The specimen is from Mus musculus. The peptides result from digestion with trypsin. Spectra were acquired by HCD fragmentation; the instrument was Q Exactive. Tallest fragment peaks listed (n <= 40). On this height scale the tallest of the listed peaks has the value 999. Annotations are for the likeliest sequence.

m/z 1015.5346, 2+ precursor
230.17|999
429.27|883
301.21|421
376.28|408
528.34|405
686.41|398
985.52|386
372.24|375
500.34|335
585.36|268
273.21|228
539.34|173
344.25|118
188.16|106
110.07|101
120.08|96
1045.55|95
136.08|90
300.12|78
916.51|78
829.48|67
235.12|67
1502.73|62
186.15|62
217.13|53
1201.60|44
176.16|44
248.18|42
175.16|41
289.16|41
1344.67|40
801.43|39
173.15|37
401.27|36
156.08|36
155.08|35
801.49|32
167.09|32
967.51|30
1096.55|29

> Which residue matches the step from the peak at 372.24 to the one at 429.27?
Spacing 57.03 -> glycine (G), residue mass 57.02.

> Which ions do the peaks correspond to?
230.17 intact tag
429.27 b3
301.21 b1
376.28 y1
528.34 b4
686.41 y3
985.52 y6
372.24 b2
500.34 a4
585.36 b5
273.21 a1
539.34 y2
344.25 a2
120.08 immonium F
1045.55 b9
136.08 immonium Y
300.12 int. PSD
916.51 b8
829.48 b7
1502.73 y11
1201.60 y8
1344.67 b12
801.43 y4
401.27 a3
155.08 int. GP
801.49 a7
967.51 y6-H2O
1096.55 y7-H2O

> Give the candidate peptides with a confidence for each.
[+229.1629]-AAGVGPFSEPSDFYK[+229.1629]
Certainty: high

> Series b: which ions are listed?
b1, b2, b3, b4, b5, b7, b8, b9 and b12.